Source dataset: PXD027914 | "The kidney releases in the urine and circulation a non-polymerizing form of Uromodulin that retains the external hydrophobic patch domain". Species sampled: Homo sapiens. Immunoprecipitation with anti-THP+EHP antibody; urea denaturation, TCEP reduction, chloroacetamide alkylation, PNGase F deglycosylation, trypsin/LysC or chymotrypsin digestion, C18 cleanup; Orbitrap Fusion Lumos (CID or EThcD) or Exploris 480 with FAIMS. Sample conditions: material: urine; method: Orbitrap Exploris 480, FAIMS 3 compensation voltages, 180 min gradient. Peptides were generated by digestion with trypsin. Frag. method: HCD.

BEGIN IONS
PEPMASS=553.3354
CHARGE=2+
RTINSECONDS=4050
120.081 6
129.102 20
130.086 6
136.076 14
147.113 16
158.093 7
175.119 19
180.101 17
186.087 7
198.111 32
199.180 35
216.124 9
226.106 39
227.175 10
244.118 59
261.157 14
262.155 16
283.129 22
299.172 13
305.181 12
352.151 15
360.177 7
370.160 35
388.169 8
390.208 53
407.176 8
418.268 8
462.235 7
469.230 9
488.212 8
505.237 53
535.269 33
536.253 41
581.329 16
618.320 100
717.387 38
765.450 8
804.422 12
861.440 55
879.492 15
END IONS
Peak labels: 147.113 -> y1 +K, 305.181 -> y3 +SA, 418.268 -> y4 +L, 581.329 -> y5 +Y, 765.450 -> y7 +AI, 879.492 -> y8 +N, 227.175 -> b2 +LL, 129.102 -> y1-H2O, 130.086 -> y1-NH3, 199.180 -> a2, 136.076 -> immonium Y
Peptide call: LLNAIYLSAK (0.95)
Mods: none
Chemical formula: C52H88N12O14
Calculated mass: 1104.6543 Da
Precursor mass error: +1.8 ppm
Matched intensity: 18%
Cleavages seen: 6 of 9
Protein: Plasma protease C1 inhibitor (SERPING1, P05155)
Position in protein: 289-298
Cleavage: one end was not made by the enzyme